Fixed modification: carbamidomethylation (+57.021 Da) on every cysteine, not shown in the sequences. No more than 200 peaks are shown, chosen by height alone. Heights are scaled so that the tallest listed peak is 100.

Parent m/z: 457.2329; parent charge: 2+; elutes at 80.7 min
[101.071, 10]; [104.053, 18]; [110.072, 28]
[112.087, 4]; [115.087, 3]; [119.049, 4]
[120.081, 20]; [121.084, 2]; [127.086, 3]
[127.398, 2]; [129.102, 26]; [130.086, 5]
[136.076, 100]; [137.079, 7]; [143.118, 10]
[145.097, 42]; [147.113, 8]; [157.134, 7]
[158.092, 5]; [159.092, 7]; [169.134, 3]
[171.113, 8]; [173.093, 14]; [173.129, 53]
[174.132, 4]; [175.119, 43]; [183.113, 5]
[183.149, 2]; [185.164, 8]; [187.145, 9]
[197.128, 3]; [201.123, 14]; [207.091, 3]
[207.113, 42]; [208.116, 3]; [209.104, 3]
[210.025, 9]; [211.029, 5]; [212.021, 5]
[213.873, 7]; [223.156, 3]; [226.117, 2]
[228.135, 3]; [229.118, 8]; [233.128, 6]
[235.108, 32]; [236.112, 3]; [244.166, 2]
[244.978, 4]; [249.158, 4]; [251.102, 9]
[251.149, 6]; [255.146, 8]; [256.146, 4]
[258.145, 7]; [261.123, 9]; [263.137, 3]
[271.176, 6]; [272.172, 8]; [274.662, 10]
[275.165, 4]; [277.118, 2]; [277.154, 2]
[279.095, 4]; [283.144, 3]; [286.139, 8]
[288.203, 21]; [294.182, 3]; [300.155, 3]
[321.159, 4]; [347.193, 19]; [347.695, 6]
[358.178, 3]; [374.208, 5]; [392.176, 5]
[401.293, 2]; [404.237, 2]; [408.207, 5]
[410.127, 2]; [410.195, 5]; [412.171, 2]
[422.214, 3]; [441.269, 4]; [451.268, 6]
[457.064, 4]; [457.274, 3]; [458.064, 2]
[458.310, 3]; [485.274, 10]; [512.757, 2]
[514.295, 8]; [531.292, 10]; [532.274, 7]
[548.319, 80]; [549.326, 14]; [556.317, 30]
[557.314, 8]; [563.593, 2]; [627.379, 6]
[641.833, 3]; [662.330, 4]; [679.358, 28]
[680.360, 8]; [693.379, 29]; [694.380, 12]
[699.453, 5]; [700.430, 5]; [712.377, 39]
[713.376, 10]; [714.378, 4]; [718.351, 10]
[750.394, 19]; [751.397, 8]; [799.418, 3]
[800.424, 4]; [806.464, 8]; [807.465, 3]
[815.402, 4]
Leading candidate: YAMPYLR (0.99)
Modifications: none; Molecular formula: C43H64N10O10S; Calculated mass: 912.4528 Da; Share of listed intensity explained: 40%; Backbone bonds with an ion: 6 of 6; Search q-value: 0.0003; Observed mass: 912.451 Da; Order taken from the database: none
Labelled peaks:
mz,ion
104.05,imm. M
112.09,imm. R-NH3
136.08,imm. Y
137.08,imm. Y iso1
158.09,y1-NH3
175.12,y1
207.11,a2
208.12,a2 iso1
235.11,b2
236.11,b2 iso1
271.18,y2-NH3
274.66,y4^2+
275.17,y4^2+ iso1
288.20,y2
374.21,PYL internal
451.27,y3
531.29,y4-NH3
548.32,y4
549.33,y4 iso1
662.33,y5-NH3
679.36,y5
680.36,y5 iso1
750.39,y6
751.40,y6 iso1

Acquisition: The analysed material came from Dreissena rostriformis bugensis. Proteolysis was carried out with trypsin. Data were collected on Q Exactive HF-X.